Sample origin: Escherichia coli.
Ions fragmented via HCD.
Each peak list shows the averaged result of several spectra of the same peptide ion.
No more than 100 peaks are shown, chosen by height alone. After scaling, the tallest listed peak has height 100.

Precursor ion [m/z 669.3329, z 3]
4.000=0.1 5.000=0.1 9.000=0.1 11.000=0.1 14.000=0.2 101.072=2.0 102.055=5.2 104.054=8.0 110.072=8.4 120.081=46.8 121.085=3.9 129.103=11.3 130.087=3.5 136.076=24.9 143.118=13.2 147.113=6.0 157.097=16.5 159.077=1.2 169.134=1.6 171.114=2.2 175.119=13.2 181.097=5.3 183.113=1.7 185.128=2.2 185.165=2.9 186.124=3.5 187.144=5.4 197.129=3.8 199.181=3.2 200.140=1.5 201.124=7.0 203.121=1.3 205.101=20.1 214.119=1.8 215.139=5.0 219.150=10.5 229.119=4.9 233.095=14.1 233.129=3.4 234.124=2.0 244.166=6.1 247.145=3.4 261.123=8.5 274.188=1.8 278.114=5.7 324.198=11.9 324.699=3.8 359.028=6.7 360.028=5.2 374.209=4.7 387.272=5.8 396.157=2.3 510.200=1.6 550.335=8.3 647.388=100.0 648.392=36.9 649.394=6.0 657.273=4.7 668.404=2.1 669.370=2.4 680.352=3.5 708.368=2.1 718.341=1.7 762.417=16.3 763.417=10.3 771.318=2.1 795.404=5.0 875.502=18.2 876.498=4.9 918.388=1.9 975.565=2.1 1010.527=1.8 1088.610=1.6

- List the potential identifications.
  TMYNFNFNVLDPYIVR
Estimated confidence: 0.99
Lower-ranked matches: none found

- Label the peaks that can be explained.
  175.12 → y(1)
274.19 → y(2)
387.27 → y(3)
550.34 → y(4)
647.39 → y(5)
324.20 → y(5)++
762.42 → y(6)
875.50 → y(7)
1088.61 → y(9)
233.10 → b(2)
396.16 → b(3)
510.20 → b(4)
657.27 → b(5)
771.32 → b(6)
918.39 → b(7)
205.10 → a(2)
186.12 → int(NV-CO)
201.12 → int(LD-CO)
214.12 → int(NV)
229.12 → int(LD)
233.13 → int(PY-CO)
261.12 → int(PY)
278.11 → int(YN)
374.21 → int(PYI)
104.05 → immonium M
120.08 → immonium F
136.08 → immonium Y
121.09 → immonium F iso1
324.70 → y(5)++ iso1
648.39 → y(5) iso1
649.39 → y(5) iso2
763.42 → y(6) iso1
876.50 → y(7) iso1

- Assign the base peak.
  It is y(5) at m/z 647.388: the last 5 residues (PYIVR), charge 1+.

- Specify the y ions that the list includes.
  y1, y2, y3, y4, y5, y6, y7 and y9.